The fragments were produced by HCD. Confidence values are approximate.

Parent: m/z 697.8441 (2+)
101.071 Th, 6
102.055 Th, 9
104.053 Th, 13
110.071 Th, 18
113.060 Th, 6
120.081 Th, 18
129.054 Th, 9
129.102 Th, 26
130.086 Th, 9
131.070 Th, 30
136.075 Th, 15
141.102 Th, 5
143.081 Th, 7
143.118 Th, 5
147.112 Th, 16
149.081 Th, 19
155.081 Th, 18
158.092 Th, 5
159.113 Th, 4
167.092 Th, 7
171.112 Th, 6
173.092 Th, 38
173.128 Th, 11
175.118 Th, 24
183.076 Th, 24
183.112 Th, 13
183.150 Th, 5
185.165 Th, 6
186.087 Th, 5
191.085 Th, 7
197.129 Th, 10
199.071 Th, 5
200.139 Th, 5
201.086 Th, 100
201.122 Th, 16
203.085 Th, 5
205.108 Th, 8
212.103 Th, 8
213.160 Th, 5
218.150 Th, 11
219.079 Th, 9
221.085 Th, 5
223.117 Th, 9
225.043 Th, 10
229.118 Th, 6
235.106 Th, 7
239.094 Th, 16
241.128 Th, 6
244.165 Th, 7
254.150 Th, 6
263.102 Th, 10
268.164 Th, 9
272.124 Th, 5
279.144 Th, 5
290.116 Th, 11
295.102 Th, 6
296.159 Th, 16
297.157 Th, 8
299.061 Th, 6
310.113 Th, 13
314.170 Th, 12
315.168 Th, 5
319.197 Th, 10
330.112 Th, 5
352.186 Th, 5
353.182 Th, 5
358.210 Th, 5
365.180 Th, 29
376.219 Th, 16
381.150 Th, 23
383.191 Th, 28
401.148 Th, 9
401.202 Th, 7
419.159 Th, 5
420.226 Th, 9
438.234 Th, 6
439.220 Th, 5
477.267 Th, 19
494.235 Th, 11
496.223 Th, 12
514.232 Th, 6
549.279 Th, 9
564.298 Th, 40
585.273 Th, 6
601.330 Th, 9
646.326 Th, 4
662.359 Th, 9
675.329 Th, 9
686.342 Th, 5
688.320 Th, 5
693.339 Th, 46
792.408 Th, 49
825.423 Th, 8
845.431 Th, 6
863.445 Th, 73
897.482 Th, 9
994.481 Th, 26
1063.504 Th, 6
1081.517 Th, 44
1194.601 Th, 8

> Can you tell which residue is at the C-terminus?
K = lysine.

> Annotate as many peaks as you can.
147.112 = y1 +K, 218.150 = y2 +A, 319.197 = y3 +T, 376.219 = y4 +G, 477.267 = y5 +T, 564.298 = y6 +S, 693.339 = y7 +E, 792.408 = y8 +V, 863.445 = y9 +A, 994.481 = y10 +M, 1081.517 = y11 +S, 1194.601 = y12 +L, 201.086 = b2 +EA, 314.170 = b3 +L, 401.202 = b4 +S, 129.102 = y1-H2O, 130.086 = y1-NH3, 200.139 = y2-H2O, 201.122 = y2-NH3, 358.210 = y4-H2O, 675.329 = y7-H2O, 845.431 = y9-H2O, 1063.504 = y11-H2O, 183.076 = b2-H2O, 296.159 = b3-H2O, 383.191 = b4-H2O, 514.232 = b5-H2O, 585.273 = b6-H2O, 102.055 = a1, 173.092 = a2, 143.118 = int(AV-CO), 171.112 = int(AV), 191.085 = int(SM-CO), 203.085 = int(MA), 219.079 = int(SM), 229.118 = int(VE), 290.116 = int(SMA), 104.053 = immonium M

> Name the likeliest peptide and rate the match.
EALSMAVESTGTAK
Estimated confidence: 0.99
Alternatives: -